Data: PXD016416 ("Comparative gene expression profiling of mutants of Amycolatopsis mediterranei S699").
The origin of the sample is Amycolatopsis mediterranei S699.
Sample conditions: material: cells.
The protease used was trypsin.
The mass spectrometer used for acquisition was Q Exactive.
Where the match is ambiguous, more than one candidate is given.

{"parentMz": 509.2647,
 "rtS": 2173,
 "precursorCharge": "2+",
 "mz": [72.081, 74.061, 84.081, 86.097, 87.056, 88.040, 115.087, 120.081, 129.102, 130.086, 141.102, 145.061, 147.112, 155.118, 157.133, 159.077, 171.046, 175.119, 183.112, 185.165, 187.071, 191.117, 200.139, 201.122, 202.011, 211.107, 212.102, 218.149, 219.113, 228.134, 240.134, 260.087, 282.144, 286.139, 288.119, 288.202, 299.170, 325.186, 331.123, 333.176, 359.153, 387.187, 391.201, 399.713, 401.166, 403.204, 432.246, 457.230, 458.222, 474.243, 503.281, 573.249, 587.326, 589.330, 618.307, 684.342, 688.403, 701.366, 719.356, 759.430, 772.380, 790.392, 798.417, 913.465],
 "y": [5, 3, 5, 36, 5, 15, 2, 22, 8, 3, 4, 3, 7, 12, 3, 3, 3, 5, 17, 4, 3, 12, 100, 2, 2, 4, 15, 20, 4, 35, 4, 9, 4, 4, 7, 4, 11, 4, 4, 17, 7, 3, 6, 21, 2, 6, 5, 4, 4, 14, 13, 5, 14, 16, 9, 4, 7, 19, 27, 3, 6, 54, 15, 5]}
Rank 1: NLATDAVDAK, secure, 99%
Mods: none; Elemental formula: C42H72N12O17; Calculated mass: 1016.5138 Da; Backbone bonds with an ion: 8 of 9; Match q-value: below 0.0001; Source protein: DNA-directed RNA polymerase subunit beta' (rpoC, A0A9R0U633); Taxon: Amycolatopsis mediterranei; Observed mass: 1016.515 Da; Order taken from the database: N1-L2
Peaks accounted for:
mz,ion
72.08,imm. V
74.06,imm. T
84.08,imm. K-NH3
86.10,imm. L/I
87.06,a1
88.04,imm. D
129.10,y1-H2O
130.09,y1-NH3
147.11,y1
159.08,internal DA-CO
187.07,internal DA
200.14,a2
201.12,y2-NH3
211.11,b2-NH3
218.15,y2
228.13,b2
282.14,b3-NH3
286.14,internal DAV
288.12,internal ATD
299.17,b3
333.18,y3
359.15,internal ATDA
387.19,y8-NH3++
401.17,internal DAVD
432.25,y4
503.28,y5
618.31,y6
719.36,y7
772.38,y8-H2O
790.39,y8